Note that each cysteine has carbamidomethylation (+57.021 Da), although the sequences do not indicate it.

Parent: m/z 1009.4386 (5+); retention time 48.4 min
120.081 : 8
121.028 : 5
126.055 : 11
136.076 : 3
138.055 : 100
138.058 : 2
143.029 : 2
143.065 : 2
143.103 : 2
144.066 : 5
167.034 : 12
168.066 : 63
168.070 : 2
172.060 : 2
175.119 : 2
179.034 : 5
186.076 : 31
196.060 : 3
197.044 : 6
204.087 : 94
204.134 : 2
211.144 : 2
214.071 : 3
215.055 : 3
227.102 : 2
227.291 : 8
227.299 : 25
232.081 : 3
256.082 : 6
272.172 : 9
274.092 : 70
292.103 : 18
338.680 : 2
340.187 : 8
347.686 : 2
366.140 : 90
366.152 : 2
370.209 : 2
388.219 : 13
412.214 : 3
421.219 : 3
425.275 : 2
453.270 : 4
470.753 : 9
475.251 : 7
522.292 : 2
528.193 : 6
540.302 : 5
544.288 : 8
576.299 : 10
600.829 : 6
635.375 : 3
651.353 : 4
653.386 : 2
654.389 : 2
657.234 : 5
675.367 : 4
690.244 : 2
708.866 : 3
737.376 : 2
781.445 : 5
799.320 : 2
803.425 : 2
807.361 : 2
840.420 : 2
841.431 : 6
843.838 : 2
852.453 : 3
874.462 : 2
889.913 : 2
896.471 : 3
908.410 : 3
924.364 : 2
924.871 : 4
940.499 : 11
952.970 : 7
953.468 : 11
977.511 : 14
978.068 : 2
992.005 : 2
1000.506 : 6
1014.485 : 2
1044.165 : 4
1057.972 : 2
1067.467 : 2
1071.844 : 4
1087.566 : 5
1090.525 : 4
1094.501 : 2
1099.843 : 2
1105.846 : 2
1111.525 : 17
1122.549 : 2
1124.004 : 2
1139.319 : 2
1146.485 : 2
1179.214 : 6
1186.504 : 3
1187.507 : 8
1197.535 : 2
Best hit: RHAELSFVFLTDGVTGN[Glycan:HexNAc4Hex5NeuAc1]DSLHESAHSM[Oxidation]R, probability 0.90
Mods: an N-glycan of composition HexNAc4Hex5NeuAc1 on N17 and oxidation on M27
Mass error: +1.2 ppm
Matched intensity: 65%
Bonds covered: 9 of 27
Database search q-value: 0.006
Source protein: Collagen alpha-2(VI) chain (COL6A2, P12110)
Location: 938-965
Taxon: Homo sapiens
Residues whose order the peaks leave open: R1-S6, V14-M27
Assignments: 138.06 = oxonium HexNAc fragment, 204.09 = oxonium HexNAc, 366.14 = oxonium HexHexNAc, 274.09 = oxonium NeuAc-H2O, 168.07 = oxonium HexNAc-2H2O, 186.08 = oxonium HexNAc-H2O, 292.10 = oxonium NeuAc, 1111.53 = Y1+++, 940.50 = b8, 470.75 = b8++, 544.29 = b9++, 120.08 = imm. F, 841.43 = b7, 600.83 = b10++, 1179.21 = Y2+++, 528.19 = oxonium Hex2HexNAc, 1087.57 = b9, 657.23 = oxonium HexHexNAcNeuAc, 144.07 = oxonium HexNAc fragment, 651.35 = b11++, 421.22 = b7++, 708.87 = b12++, 412.21 = b7-H2O++, 338.68 = b6-H2O++, 737.38 = b13++, 175.12 = y1, 347.69 = b6++

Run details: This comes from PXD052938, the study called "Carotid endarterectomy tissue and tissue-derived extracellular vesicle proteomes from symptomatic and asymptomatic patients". Organism(s): Homo sapiens. The digestion used trypsin. MS/MS on Orbitrap Exploris 480, fragmentation by HCD.